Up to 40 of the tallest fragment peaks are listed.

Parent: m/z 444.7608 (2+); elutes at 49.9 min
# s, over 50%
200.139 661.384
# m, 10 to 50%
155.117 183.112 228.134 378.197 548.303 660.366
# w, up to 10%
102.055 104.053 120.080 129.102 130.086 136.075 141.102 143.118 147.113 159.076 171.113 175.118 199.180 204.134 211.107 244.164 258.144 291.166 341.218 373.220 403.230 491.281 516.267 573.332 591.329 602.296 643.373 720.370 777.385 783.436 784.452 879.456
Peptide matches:
* NIIGISSGK, 0.99
Theoretical neutral mass: 887.5076 Da
Mass error: -0.7 ppm
Matched intensity: 70%
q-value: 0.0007
Observed mass: 887.507 Da
Order not fixed by the main ion series: N1-I2
What each peak is: 147.113 = y1 +K | 204.134 = y2 +G | 291.166 = y3 +S | 378.197 = y4 +S | 491.281 = y5 +I | 548.303 = y6 +G | 661.384 = y7 +I | 228.134 = b2 +NI | 341.218 = b3 +I | 129.102 = y1-H2O | 130.086 = y1-NH3 | 643.373 = y7-H2O | 211.107 = b2-NH3 | 200.139 = a2 | 143.118 = int(IG-CO) | 171.113 = int(IG) | 258.144 = int(GIS)

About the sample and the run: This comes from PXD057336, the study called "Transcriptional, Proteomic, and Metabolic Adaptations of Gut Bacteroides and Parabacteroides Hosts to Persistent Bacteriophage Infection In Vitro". Proteins were proteolysed with trypsin. Mass spectrometer Orbitrap Exploris 480, fragmentation HCD.